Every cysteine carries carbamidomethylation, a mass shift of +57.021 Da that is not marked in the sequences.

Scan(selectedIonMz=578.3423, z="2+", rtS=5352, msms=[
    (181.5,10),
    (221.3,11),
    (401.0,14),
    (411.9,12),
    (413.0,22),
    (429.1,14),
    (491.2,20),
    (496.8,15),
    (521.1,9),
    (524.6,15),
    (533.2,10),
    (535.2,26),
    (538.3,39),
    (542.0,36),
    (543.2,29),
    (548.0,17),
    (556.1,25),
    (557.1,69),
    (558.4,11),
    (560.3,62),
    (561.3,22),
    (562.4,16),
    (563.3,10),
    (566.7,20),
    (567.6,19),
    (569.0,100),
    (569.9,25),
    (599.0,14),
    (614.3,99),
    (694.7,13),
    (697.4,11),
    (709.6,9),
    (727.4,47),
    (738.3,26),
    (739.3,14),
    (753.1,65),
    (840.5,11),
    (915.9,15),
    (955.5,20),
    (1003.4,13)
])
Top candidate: VTDLLGGLFSK[Label:13C(6)]
Estimated confidence: 99%
Mods: a heavy SILAC label on K11 | Formula: C47[13C]6H88N12O16 | Monoisotopic mass: 1154.6643 Da | Precursor mass error: +5.0 ppm | Explained intensity: 37% | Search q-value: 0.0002 | Protein match: Mitochondrial import inner membrane translocase subunit TIM44 (Timm44, O35857) | Protein positions: 283-293
Fragment ions: y8-H2O^2 at 411.9 | b4 at 429.1 | y5 at 557.1 | parent-H2O^2 at 569.0 | y6 at 614.3 | y7 at 727.4 | y8 at 840.5 | y9 at 955.5 | b10 at 1003.4

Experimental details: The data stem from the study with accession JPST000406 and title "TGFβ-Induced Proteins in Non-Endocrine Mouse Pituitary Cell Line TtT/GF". Origin (species): Mus musculus. Experimental condition: strain: TtT/GF; material: cultured cells; silac mix: vehicle (light) and TGFβ (heavy); fraction: fraction 10. enzyme=trypsin. Acquired on LTQ Orbitrap. Fragments were measured at unit resolution, so match them within 0.5 m/z.